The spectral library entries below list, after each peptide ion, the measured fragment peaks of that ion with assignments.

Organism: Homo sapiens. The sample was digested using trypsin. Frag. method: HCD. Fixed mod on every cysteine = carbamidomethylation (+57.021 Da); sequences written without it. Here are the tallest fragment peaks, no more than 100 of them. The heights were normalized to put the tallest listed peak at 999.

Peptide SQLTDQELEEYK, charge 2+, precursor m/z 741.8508
101.071 104 Q immonium
102.163 42
105.066 312
129.066 102
129.102 203 y1-H2O
130.086 44 y1-NH3
136.075 42 Y immonium
143.081 100
147.113 101 y1
149.045 72
155.081 64
167.055 122
171.076 397
181.060 156
186.087 47
188.102 103 a2
198.087 42 b2-H2O
199.071 133 b2-NH3
200.103 51
214.119 44
216.097 999 b2
225.043 75
226.154 121
239.094 80
242.113 110
242.149 46
244.093 111
244.165 199
255.108 62
256.092 42
256.165 56
257.123 64
258.108 62
268.129 57
270.107 57
283.103 72
284.159 116
299.061 367
301.115 97
301.187 100 a3
310.175 122 y2
312.155 46 b3-NH3
326.144 48
327.128 95
329.182 123 b3
344.155 84
344.976 69
359.029 182
368.155 68
372.149 192
386.166 80
396.226 42
412.220 100 b4-H2O
414.163 47
414.234 458
415.037 99
416.034 52
421.207 48 y3-H2O
430.228 56 b4
439.215 62 y3
486.226 57
496.214 57
514.225 109
524.282 50
568.262 119 y4
585.262 56
609.271 55
611.319 42
613.322 198
613.647 208
613.979 98
619.829 209
681.340 87 y5
684.289 80
713.858 283
722.848 42
755.327 92
769.378 69
777.885 234
784.386 116
784.709 58
785.048 73
810.381 84 y6
834.420 68
862.934 94
865.078 49
919.463 711
921.411 52 y7-NH3
938.437 87 y7
983.478 83
1013.468 56
1053.475 168 y8
1055.438 47
1154.518 388 y9
1238.643 100
1249.585 55 y10-H2O
1267.604 334 y10
1396.687 52
1424.667 76
1425.669 80
Confidence in the match: near certain

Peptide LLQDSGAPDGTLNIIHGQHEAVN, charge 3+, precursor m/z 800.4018
101.071 519 Q immonium
110.071 66 H immonium
131.118 50
133.061 203 y1
171.113 43 int AV
199.180 999 a2
213.087 79 int PD
216.098 71 int SGA
226.082 66
227.066 108
227.175 407 b2
232.129 109 y2
242.077 89 int DSG-H2O
242.150 190 int LQ
244.093 325 int QD
260.087 98 int DSG
270.108 52 int PDG
313.113 90 int QDS-H2O
314.096 58
331.124 236 int QDS
353.108 177
353.146 44
355.233 166 b3
357.176 106 int LQD
371.119 289
371.157 55 int PDGT
414.158 45
432.207 42 y4
441.173 61
442.155 153
444.209 80 int LQDS
459.183 115
470.260 88 b4
484.242 44 int PDGTL
523.226 54
557.292 94 b5
569.266 111 y5
572.283 105
598.284 85 int PDGTLN
618.625 49
622.294 91
636.326 57
641.968 129
660.282 47
675.327 66
685.350 69 b7
692.851 42
698.336 42
706.848 224
711.367 85
719.008 91
733.364 53
733.855 53
737.324 42 y7-NH3
742.367 461
751.890 131 y14++
754.344 164 y7
759.351 75
773.362 44
777.897 115
791.901 356
806.393 88
807.409 44
814.388 51
827.415 66
848.918 89 y16-H2O++
849.416 307 y16-NH3++
855.932 74
857.927 752 y16++
871.908 49
872.426 84
874.379 51 y8-NH3
885.444 47
891.406 329 y8
893.437 85 y17++
899.439 78
907.425 97
913.443 44 y18-NH3++
921.957 120 y18++
927.423 50
956.960 149 y19-NH3++
961.506 77
962.494 52
962.949 67
965.473 118 y19++
1004.490 188 y9
1012.480 45
1014.476 92 y20-NH3++
1021.489 41
1022.985 139 y20++
1069.493 41
1069.996 60
1078.016 43 y21-H2O++
1078.508 110 y21-NH3++
1117.570 50 y10
1146.588 48
1231.620 118 y11
1344.696 50 y12
1502.770 45 y14
1714.852 72 y16
Confidence in the match: near certain

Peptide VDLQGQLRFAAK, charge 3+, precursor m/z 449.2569
101.071 191 Q immonium
102.055 73
110.071 148
116.070 36
120.081 259 F immonium
129.102 999 y1-H2O
130.086 335 y1-NH3
131.118 166
132.102 48
136.075 113
143.118 88
147.113 509 y1
155.081 38
157.133 644
159.092 48
169.097 356
171.112 34
183.113 44
183.149 42
185.128 256
185.164 50
186.087 54 int QG
187.108 391 a2
197.128 44
200.139 62 y2-H2O
201.123 650 y2-NH3
207.112 36
211.143 35
215.102 405 b2
215.138 38
218.150 247 y2
225.123 68
226.155 42
229.118 216 int DL
229.154 191
231.123 56
234.144 38
242.149 121 int LQ
242.185 93
244.166 160
245.077 175
245.168 167
246.144 34
256.142 34
265.155 59
270.108 46
289.186 59 y3
297.118 40
300.155 51
328.185 45 b3
335.191 41
353.224 56 y6++
357.177 35 int DLQ
357.249 50
358.160 123
363.024 52
436.256 59 y4
437.253 36 y8-NH3++
442.276 86
445.763 407 y8++
455.270 44 int GQLR
470.334 54
491.780 39
492.274 51
500.786 264
501.279 517 y9-NH3++
509.792 346 y9++
513.306 59
522.254 47
537.320 81
537.808 50
548.816 98
563.297 72
566.334 524 y10++
592.358 98 y5
599.372 49
614.844 89 y11-H2O++
623.848 665 y11++
642.349 35
669.313 38
673.373 68
705.441 141 y6
714.401 253
716.414 51
744.415 105
762.420 76
811.437 37
833.499 80 y7
855.447 98
872.488 94
873.479 109
890.518 713 y8
914.505 41
985.562 70
1001.548 113 y9-NH3
1018.581 169 y9
1019.561 46
1029.545 83
1072.575 51
1100.579 90
Confidence in the match: near certain

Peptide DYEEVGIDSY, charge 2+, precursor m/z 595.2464
101.071 43
102.055 65 E immonium
110.071 40
115.087 23
119.049 39
120.081 93
123.044 31
129.102 114
130.050 27
130.086 36
136.065 27
136.075 670 Y immonium
143.118 168 int GI-CO
147.044 33
147.113 46
156.077 22
157.060 29
165.054 310
167.055 25
169.098 20
171.112 139 int GI
173.128 20
175.071 161 int DS-CO
182.064 20
182.081 856 y1
183.113 32
185.055 25 int DS-H2O
185.164 32
187.143 58
191.081 20
201.124 46 int EV-CO
203.066 271 int DS
205.097 24
211.107 22 int EV-H2O
213.159 23
219.149 27
223.107 112
226.117 20
229.117 58 int EV
231.097 23 int EE-CO
233.091 55
239.095 40
241.080 67 int EE-H2O
251.102 999 a2
259.092 262 int EE
261.087 42 b2-H2O
263.138 94
265.118 29 int YE-CO
269.112 443 y2
270.181 23 int VGI
279.097 402 b2
285.009 67
286.139 161 int EVG
287.006 80
293.112 92 int YE
299.060 64
301.059 30
312.155 33
316.150 21 int IDS
320.123 81
340.150 59 int EEV-H2O
348.119 30
353.217 58
355.069 154
355.162 33
357.067 240
358.161 57 int EEV
359.157 21
366.129 196 y3-H2O
373.172 85 int GIDS
375.078 22
381.214 24
383.155 27
384.139 80 y3
385.208 85 int VGID
390.127 28 b3-H2O
397.171 65
401.165 21
408.139 279 b3
415.181 40 int EEVG
420.993 20
422.155 77 int YEE
432.142 26
450.149 24
479.213 34 y4-H2O
509.184 34 a4
512.196 21
519.171 44 b4-H2O
521.221 20 int YEEV
536.233 100 y5-H2O
537.180 310 b4
591.230 24
608.255 20 a5
625.288 21
635.300 45 y6-H2O
636.246 62 b5
653.312 26 y6
675.259 27 b6-H2O
693.271 111 b6
806.346 24 b7
Confidence in the match: near certain